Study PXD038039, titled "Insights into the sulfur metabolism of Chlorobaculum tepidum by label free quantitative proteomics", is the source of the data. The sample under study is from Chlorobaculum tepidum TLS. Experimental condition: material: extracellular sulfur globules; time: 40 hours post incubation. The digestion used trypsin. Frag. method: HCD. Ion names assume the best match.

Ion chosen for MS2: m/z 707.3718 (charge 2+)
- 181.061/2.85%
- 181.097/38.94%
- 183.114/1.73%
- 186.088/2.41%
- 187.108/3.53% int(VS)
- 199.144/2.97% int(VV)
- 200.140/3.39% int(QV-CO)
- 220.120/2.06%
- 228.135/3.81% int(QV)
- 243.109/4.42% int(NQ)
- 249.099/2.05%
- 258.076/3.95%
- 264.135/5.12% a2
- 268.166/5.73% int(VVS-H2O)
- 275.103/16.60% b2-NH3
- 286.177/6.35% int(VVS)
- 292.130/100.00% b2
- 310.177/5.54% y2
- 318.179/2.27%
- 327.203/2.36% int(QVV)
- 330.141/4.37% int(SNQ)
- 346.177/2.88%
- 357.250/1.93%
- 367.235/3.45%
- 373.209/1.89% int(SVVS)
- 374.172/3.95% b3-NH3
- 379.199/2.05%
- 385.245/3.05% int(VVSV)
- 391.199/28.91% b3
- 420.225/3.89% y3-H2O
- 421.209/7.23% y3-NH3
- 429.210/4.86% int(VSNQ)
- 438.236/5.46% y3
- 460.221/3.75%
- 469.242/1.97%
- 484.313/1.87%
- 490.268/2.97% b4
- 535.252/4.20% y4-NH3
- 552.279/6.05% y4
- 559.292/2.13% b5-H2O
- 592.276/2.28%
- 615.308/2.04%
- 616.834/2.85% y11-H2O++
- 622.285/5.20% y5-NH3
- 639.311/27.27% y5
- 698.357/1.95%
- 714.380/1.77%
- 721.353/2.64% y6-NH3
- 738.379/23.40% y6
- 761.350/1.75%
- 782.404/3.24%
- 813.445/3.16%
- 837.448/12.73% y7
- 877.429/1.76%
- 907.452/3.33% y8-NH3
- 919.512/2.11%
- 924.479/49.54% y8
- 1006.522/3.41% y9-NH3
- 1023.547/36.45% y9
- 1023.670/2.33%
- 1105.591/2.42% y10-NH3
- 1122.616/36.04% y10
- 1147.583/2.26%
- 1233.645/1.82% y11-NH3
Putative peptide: YQVVSVVSNQYK (99%)
Modifications: none; Molecular formula: C64H100N16O20; Explained intensity: 82%; Bonds covered: 9 of 11; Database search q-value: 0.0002; Protein match: AB hydrolase-1 domain-containing protein (CT1178.1, Q4W546); Location: 150-161